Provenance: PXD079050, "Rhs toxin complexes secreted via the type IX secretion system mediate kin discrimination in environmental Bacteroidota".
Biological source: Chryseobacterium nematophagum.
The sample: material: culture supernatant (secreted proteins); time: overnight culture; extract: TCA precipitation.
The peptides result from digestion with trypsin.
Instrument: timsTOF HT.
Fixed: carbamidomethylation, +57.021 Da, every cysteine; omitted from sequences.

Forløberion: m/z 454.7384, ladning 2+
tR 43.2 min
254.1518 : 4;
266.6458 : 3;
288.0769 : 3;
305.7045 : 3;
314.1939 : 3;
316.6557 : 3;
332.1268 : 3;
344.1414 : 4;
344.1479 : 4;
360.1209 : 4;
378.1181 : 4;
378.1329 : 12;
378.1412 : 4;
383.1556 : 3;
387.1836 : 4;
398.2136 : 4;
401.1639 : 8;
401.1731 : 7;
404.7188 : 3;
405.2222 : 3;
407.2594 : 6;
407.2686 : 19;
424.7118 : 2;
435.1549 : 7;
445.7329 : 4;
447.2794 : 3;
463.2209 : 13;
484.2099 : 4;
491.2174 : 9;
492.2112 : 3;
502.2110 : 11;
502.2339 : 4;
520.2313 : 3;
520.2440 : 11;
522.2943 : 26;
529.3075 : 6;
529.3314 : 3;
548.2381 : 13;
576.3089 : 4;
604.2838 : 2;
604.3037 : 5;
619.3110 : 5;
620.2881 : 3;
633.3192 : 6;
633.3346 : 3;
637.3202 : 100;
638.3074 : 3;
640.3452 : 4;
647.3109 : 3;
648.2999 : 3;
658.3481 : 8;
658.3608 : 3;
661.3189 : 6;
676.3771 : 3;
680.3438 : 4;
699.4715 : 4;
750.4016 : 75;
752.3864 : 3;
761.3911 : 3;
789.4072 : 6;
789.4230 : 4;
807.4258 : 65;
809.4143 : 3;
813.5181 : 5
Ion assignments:
- 407.2686: y3 +FLK
- 522.2943: y4 +D
- 637.3202: y5 +D
- 750.4016: y6 +L
- 807.4258: y7 +G
- 387.1836: b4
- 502.2110: b5 +D
- 619.3110: y5-18
- 620.2881: y5-17
- 789.4072: y7-18
- 254.1518: b3-18
- 484.2099: b5-18
- 445.7329: prec-18^2
- 344.1479: int(LDD)
- 378.1329: int(DDF)
- 401.1639: int(GLDD)
- 491.2174: int(LDDF)
Suggested sequence: TGLDDFLK
Confidence: high
Other candidates: nothing close
Chemical formula: C41H65N9O14
Precursor mass error: -3.1 ppm
Explained intensity: 64%
Backbone bonds with an ion: 5 of 7
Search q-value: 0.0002